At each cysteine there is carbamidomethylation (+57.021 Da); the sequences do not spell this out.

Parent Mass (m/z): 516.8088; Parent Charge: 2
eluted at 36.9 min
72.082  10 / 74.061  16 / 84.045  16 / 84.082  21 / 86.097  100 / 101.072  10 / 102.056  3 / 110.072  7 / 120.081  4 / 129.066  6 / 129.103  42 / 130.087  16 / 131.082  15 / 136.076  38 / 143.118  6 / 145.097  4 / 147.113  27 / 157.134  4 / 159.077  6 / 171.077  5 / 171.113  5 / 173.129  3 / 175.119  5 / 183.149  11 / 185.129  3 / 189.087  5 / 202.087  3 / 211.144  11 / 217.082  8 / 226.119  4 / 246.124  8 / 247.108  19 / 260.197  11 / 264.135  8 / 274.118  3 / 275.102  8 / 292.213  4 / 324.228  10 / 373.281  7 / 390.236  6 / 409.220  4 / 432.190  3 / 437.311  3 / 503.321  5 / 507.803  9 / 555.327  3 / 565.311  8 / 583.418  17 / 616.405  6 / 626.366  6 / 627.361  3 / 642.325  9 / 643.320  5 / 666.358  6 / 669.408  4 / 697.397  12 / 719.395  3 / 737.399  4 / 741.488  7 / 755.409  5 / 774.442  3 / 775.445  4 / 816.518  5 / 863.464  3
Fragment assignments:
* 86.097 = L/I immonium
* 129.103 = y(1)-H2O
* 136.076 = Y immonium
* 147.113 = y(1)
* 84.082 = K-NH3 immonium
* 583.418 = y(5)
* 74.061 = T immonium
* 84.045 = Q-NH3 immonium
* 130.087 = y(1)-NH3
* 131.082 = GT-CO internal
* 211.144 = PI internal
* 260.197 = y(2)
* 183.149 = PI-CO internal
* 101.072 = a(1)
* 324.228 = PII internal
* 507.803 = precursor-H2O^2+
* 642.325 = b(6)-H2O
* 264.135 = a(2)
* 275.102 = b(2)-NH3
* 741.488 = y(7)
* 373.281 = y(3)
* 159.077 = GT internal
* 755.409 = b(7)-H2O
* 292.213 = y(5)^2+
* 432.190 = b(4)-H2O
* 437.311 = PIIL internal
* 274.118 = b(2)-H2O
Candidate peptides:
* QYGTPIILK, 0.99
PTMs: none | Calculated monoisotopic mass: 1031.6015 Da | Explained intensity: 68% | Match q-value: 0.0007 | Observed mass: 1031.603 Da

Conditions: Proteolysis was carried out with trypsin. Fragmentation was done with HCD.